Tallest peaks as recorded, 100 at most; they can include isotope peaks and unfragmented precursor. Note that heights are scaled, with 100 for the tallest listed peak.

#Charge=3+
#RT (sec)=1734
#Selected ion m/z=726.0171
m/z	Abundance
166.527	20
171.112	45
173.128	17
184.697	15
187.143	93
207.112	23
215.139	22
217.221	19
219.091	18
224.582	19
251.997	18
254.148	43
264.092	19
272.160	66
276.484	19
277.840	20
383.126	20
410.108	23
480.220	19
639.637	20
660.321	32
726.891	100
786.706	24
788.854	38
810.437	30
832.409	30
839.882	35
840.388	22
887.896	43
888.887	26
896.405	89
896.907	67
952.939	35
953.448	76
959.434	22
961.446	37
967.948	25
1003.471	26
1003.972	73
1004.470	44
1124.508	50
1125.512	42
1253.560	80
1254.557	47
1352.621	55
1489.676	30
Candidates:
* GITINTSHVEYETANRHYA (0.99)
Modified residues: none
Intensity explained: 60%
Backbone bonds with an ion: 11 of 18
Protein: Elongation factor Tu (tuf, A5FIJ9)
Residues: 60-78
Taxon: Flavobacterium johnsoniae
Precursor neutral mass: 2175.029 Da
Peak labels: 187.143 = IT-CO internal | 896.405 = y15 2+ | 1253.560 = y10 | 953.448 = y16 2+ 13C | 896.907 = y15 2+ 13C | 272.160 = b3 | 1352.621 = y11 | 1124.508 = y9 | 1254.557 = y10 13C | 171.112 = b2 | 254.148 = b3-H2O | 887.896 = y15-NH3 2+ | 1125.512 = y9 13C | 788.854 = y13 2+ | 961.446 = y8 | 952.939 = y16 2+ | 660.321 = y5 | 1489.676 = y12 | 832.409 = y7 | 1003.471 = y17 2+ | 215.139 = IT internal

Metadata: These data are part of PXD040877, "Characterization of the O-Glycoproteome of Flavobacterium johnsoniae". In terms of species, the sample is from Flavobacterium johnsoniae UW101. Sample details: strain: UW101; extract: SDS-PAGE gel bands, trypsin digest. The proteins underwent trypsin digestion. Instrument | Orbitrap Fusion Lumos.